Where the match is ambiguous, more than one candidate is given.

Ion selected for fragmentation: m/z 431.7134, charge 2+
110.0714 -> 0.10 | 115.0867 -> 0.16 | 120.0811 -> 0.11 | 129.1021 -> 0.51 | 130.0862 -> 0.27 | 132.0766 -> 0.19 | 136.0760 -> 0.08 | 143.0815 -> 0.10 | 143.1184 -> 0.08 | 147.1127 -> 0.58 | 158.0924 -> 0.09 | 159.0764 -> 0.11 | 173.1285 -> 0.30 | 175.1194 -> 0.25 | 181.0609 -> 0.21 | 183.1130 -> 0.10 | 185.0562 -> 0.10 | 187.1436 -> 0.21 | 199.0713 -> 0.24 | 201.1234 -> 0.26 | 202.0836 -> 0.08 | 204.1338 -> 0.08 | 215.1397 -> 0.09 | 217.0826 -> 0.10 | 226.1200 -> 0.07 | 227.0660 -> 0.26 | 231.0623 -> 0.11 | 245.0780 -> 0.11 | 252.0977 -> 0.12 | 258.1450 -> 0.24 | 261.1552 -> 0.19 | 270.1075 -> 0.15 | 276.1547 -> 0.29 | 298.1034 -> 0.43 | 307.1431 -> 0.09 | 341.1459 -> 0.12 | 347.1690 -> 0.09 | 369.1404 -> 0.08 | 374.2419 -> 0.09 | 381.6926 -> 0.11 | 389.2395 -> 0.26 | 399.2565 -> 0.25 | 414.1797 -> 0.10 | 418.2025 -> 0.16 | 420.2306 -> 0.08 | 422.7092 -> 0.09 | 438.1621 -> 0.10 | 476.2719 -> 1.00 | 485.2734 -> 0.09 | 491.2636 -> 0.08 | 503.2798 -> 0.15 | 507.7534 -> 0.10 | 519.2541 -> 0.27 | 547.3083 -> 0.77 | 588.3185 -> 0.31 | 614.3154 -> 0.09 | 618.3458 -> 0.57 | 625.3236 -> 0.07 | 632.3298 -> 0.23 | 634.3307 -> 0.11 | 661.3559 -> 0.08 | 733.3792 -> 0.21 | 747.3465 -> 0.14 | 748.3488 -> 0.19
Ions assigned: 115.0867 int. AA-CO, 129.1021 y1-H2O, 130.0862 y1-NH3, 143.0815 int. AA, 147.1127 y1, 159.0764 int. AS, 173.1285 int. SL-CO, 183.1130 int. SL-H2O, 201.1234 int. SL, 217.0826 a2, 227.0660 b2-H2O, 245.0780 b2, 258.1450 y2-H2O, 276.1547 y2, 298.1034 b3-H2O, 369.1404 b4-H2O, 389.2395 y3, 422.7092 p-H2O^2+, 476.2719 y4, 547.3083 y5, 618.3458 y6, 733.3792 y7
Interpretation: EDAASLEK
Assignment confidence: 99%
Alternative assignments: none in contention
Formula: C35H59N9O16
Mass error: +4.9 ppm
Explained intensity: 55%
Bonds covered: 7 of 7
Order taken from the database: none

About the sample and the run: Material from Scophthalmus maximus was analysed. Sample conditions: material: liver lipid droplets; time: 48 hours post-injection; treatment: PBS injection (control). For digestion, trypsin was used. Which instrument and fragmentation? Q Exactive HF and HCD.